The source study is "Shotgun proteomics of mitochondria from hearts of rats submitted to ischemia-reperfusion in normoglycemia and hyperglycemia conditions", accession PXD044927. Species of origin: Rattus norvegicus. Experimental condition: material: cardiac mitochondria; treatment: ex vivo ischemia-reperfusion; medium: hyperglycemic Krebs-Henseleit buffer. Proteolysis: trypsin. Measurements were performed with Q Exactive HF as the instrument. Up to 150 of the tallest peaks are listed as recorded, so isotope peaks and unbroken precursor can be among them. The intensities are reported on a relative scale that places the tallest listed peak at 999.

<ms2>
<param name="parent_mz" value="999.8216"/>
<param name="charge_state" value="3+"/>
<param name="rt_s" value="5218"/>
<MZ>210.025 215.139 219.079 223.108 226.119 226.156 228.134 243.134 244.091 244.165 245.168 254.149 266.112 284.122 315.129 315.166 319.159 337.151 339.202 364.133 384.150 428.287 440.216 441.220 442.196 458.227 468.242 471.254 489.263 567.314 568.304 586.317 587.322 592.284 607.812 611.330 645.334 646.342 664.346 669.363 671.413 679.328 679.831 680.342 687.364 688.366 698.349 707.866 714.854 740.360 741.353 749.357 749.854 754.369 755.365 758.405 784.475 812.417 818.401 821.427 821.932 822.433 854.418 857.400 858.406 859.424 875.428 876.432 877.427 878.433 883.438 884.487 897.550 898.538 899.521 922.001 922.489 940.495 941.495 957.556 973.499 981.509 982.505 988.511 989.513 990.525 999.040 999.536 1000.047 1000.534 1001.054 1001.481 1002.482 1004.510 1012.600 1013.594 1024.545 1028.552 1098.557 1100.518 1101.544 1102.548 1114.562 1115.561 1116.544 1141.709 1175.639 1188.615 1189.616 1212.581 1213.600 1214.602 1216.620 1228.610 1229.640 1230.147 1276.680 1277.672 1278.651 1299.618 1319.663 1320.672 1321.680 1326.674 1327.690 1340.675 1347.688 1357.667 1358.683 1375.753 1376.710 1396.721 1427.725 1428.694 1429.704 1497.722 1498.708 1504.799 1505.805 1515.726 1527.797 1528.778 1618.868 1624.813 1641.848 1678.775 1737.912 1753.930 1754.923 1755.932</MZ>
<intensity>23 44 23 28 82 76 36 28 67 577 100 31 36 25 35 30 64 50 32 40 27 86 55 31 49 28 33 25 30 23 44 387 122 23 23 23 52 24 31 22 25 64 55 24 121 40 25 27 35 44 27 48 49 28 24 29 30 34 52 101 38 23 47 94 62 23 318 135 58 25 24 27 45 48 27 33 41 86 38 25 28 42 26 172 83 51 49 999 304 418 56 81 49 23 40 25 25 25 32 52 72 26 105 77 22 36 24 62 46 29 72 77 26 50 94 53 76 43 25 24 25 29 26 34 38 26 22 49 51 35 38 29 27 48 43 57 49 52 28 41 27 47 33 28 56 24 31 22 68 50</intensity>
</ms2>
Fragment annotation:
- 319.16: y3
- 489.26: y5
- 586.32: y6
- 687.36: y7
- 818.40: y8
- 875.43: y9
- 988.51: y10
- 1188.62: y12
- 1319.66: y13
- 611.33: b6
- 740.36: b7
- 854.42: b8
- 1001.48: b9
- 1114.56: b10
- 1228.61: b11
- 1357.67: b12
- 679.33: b12(2+)
- 1428.69: b13
- 714.85: b13(2+)
- 1515.73: b14
- 1678.78: b15
- 471.25: y5-H2O
- 568.30: y6-H2O
- 669.36: y7-H2O
- 857.40: y9-H2O
- 1497.72: b14-H2O
- 749.36: b14-H2O(2+)
- 749.85: b14-NH3(2+)
- 228.13: internal GLG
- 315.13: internal NEA
- 440.22: internal PGLGD
- 441.22: internal VFHG
- 587.32: y6 isotope
- 679.83: b12(2+) isotope
- 688.37: y7 isotope
- 858.41: y9-H2O isotope
- 876.43: y9 isotope
- 877.43: y9 2nd isotope
- 878.43: y9 3rd isotope
- 989.51: y10 isotope
- 1002.48: b9 isotope
- 1115.56: b10 isotope
- 1189.62: y12 isotope
- 1320.67: y13 isotope
- 1321.68: y13 2nd isotope
- 1358.68: b12 isotope
- 1429.70: b13 isotope
Proposed peptides:
1. GVFHGIENFINEASYMSILGMTPGLGDK, 0.99
Modified residues: none | Molecular formula: C134H205N33O41S2 | Calculated monoisotopic mass: 2996.4412 Da | Precursor error: +0.6 ppm | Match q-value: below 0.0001 | Protein match: Glutamate dehydrogenase 1, mitochondrial (Glud1, P10860) | Position in protein: 275-302 | Order not shown by the fragments: G1-I6, S17-I18, G24-L25, G26-K28